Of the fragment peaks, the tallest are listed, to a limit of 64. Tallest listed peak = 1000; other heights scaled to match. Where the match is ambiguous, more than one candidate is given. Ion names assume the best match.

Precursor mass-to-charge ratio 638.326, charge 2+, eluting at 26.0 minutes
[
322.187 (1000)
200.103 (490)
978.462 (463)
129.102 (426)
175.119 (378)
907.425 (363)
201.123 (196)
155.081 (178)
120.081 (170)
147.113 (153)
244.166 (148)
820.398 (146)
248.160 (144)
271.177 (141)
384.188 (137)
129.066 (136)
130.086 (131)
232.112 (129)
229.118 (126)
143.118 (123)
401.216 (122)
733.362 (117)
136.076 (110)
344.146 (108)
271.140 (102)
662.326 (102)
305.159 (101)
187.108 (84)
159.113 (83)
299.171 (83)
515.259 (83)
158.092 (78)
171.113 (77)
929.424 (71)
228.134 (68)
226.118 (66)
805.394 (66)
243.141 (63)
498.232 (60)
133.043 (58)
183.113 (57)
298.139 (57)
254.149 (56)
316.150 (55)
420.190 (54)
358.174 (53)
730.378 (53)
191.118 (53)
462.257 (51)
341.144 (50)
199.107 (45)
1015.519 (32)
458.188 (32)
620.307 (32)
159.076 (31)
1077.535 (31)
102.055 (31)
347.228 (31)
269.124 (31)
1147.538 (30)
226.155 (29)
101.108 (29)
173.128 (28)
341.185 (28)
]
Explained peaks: 101.108 [a1], 129.102 [y1-H2O], 130.086 [y1-NH3], 147.113 [y1], 226.118 [b2-NH3], 243.141 [b2], 248.160 [y2], 341.144 [b3-NH3], 341.185 [b6-H2O++], 347.228 [y3], 358.174 [b3], 462.257 [y4], 805.394 [y7], 929.424 [b8], 1147.538 [y10]
Possible peptides:
1. KNDIDIDDVTK [0.90]
Modified residues: none
Formula: C53H90N14O22
Explained intensity: 18%
Cleavages seen: 8 of 10
Residues the ladder does not order: D5-D7

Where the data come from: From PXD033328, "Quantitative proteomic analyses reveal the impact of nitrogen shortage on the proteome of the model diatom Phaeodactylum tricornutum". The sample is from Phaeodactylum tricornutum. Sample details: strain: Pt1 CCMP2561; material: cells; time: 7 days. Cleavage enzyme: trypsin. Acquisition: HCD on Q Exactive HF.